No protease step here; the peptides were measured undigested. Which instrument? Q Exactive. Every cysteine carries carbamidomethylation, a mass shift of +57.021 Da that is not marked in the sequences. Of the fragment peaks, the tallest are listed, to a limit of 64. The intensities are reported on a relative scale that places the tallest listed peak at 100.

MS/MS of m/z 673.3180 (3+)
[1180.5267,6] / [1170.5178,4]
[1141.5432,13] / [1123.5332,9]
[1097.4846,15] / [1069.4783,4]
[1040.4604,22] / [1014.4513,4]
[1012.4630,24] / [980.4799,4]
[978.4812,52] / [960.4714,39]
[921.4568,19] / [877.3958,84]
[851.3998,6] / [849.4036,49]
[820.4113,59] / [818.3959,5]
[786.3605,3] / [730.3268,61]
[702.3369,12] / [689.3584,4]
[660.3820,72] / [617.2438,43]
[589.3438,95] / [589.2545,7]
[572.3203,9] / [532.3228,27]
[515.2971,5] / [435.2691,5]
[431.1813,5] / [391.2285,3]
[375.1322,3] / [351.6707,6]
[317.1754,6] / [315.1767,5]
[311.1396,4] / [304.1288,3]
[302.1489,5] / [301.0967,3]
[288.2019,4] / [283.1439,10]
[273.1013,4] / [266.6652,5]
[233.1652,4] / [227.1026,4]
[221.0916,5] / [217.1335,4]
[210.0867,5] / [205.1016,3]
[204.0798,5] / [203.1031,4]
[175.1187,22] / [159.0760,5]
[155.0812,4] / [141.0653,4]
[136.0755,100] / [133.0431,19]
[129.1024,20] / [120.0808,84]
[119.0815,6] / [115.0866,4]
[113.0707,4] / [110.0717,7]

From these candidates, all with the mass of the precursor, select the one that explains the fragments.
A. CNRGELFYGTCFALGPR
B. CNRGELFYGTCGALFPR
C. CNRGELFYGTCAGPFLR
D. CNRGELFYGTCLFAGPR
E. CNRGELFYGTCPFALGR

C, i.e. CNRGELFYGTCAGPFLR. A count of matched b and y ions gives 12 for A, 14 for B, 17 for C, 12 for D and 12 for E.

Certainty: very strong
Matched peaks:
imm. F	120.0808
a(1)	133.0431
imm. Y	136.0755
internal GT-H2O	141.0653
internal GP	155.0812
internal GT	159.0760
y(1)	175.1187
internal YG	221.0916
y(4)++	266.6652
internal FY-CO	283.1439
y(2)	288.2019
internal GPF	302.1489
internal FY	311.1396
b(3)	431.1813
y(3)	435.2691
y(4)-NH3	515.2971
y(4)	532.3228
y(5)-NH3	572.3203
y(5)	589.3438
b(5)	617.2438
y(6)	660.3820
a(6)	702.3369
b(6)	730.3268
y(7)	820.4113
a(7)	849.4036
b(7)	877.3958
y(8)	921.4568
y(9)-H2O	960.4714
y(9)	978.4812
a(8)	1012.4630
b(8)	1040.4604
a(9)	1069.4783
b(9)	1097.4846
y(10)-H2O	1123.5332
y(10)	1141.5432
b(10)-H2O	1180.5267